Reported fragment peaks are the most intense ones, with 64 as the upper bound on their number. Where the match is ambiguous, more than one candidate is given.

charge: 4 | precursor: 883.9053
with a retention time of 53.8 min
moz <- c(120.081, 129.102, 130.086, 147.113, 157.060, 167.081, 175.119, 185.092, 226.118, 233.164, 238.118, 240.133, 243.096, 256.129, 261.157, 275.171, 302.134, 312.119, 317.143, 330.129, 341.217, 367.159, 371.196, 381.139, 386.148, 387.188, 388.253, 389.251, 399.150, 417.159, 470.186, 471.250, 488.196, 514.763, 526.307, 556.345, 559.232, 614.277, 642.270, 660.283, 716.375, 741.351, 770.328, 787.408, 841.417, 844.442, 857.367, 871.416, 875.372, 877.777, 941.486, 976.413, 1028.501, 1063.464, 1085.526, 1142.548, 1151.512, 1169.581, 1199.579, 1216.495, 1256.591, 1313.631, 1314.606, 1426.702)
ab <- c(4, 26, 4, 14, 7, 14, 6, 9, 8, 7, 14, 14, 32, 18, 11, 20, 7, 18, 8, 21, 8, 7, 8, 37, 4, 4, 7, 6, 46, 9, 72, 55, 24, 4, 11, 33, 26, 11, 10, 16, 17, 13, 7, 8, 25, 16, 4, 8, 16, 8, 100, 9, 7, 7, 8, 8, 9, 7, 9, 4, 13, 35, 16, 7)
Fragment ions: no assignments
Best match: unassigned
Precursor neutral mass: 3531.592 Da

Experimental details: The sample derives from Mus musculus. Conditions of this sample: material: male germ cells; fraction: fraction 2. Proteins were cut into peptides with trypsin. The instrument was Q Exactive HF, and the fragmentation method was HCD.